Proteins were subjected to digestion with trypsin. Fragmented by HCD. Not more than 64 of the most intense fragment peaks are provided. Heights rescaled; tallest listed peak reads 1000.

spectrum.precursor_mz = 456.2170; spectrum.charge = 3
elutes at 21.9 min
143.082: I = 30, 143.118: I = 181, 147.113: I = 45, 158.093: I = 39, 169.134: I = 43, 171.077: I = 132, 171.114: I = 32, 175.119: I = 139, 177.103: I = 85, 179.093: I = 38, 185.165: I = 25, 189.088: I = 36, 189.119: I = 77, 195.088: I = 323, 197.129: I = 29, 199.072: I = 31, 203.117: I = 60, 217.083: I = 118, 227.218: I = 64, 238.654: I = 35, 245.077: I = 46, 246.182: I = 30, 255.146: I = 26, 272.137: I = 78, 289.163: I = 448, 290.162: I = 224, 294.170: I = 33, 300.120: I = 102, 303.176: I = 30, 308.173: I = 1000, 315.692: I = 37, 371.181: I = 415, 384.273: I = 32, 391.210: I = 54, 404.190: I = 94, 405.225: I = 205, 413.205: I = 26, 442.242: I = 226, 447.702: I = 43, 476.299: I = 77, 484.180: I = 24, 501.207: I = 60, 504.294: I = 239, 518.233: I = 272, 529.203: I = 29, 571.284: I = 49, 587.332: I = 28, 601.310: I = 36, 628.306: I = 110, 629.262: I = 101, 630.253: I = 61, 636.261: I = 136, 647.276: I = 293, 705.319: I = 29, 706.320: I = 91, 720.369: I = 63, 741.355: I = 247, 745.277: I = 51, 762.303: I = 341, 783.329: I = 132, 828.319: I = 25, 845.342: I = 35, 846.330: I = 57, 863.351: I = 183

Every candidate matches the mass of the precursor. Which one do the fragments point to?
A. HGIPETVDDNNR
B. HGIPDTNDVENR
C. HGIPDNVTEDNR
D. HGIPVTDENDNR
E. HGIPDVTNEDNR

Answer: D

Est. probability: 99%
Peak assignments: 143.12 = GI-CO internal, 158.09 = y1-NH3, 169.13 = PV-CO internal, 171.11 = GI internal, 175.12 = y1, 189.09 = TD-CO internal, 195.09 = b2, 197.13 = PV internal, 199.07 = TD-H2O internal, 203.12 = b4(2+), 217.08 = TD internal, 245.08 = DE internal, 272.14 = y2-NH3, 289.16 = y2, 290.16 = b3-H2O, 294.17 = b6-H2O(2+), 303.18 = b6(2+), 308.17 = b3, 404.19 = y3, 405.23 = b4, 413.21 = PVTD internal, 476.30 = a5, 501.21 = y4-NH3, 504.29 = b5, 518.23 = y4, 587.33 = b6-H2O, 629.26 = y5-H2O, 630.25 = y5-NH3, 647.28 = y5, 720.37 = b7, 745.28 = y6-NH3, 762.30 = y6, 845.34 = y7-H2O, 846.33 = y7-NH3, 863.35 = y7